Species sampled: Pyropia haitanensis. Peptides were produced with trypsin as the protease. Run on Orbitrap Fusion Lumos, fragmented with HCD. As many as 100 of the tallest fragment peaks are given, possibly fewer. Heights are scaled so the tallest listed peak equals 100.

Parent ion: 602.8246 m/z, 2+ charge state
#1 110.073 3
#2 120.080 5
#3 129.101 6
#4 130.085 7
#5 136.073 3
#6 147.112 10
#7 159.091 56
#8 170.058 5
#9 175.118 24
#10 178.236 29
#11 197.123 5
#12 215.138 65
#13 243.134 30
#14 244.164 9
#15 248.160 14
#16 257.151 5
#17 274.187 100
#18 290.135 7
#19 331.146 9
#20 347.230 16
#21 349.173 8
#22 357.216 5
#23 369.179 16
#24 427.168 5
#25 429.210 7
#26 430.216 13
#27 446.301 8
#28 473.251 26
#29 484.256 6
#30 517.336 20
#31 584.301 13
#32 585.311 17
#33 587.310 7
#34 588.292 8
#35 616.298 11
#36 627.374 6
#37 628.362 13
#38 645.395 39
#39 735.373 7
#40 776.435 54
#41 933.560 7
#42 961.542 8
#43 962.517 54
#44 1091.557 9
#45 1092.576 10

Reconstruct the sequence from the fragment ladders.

The precursor ion at m/z 602.8246 carries charge 2+, so its neutral mass is 1203.635 Da.

For the y series, read from the C-terminus and start from water plus a proton (19.018):
y1 147.112: +128.094 = K
y2 248.160: +101.048 = T
y3 347.230: +99.070 = V
y4 446.301: +99.071 = V
y5 517.336: +71.035 = A
y6 645.395: +128.059 = Q
y7 776.435: +131.040 = M
y8 962.517: +186.082 = W
y9 1091.557: +129.040 = E
Gap between the last y ion and the whole peptide (MH+): 113.08 = L/I

From a start of one proton (1.007), the b ions read from the N-terminal end:
b2 243.134: +242.127 = possibly E + L/I, or K + N (order not shown)
b3 429.210: +186.076 = W

LEWMQAVVTK is the matched peptide, and its calculated mass is 1203.632 Da. The ladders do not distinguish L from I.

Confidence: 99%
Interpreted peaks: 129.101 is y1-H2O, 130.085 is y1-NH3, 147.112 is y1, 159.091 is Imm-W, 215.138 is a2, 243.134 is b2, 248.160 is y2, 331.146 is MQA internal, 347.230 is y3, 429.210 is b3, 446.301 is y4, 473.251 is y8-NH3 2+, 517.336 is y5, 628.362 is y6-NH3, 645.395 is y6, 776.435 is y7, 962.517 is y8, 1091.557 is y9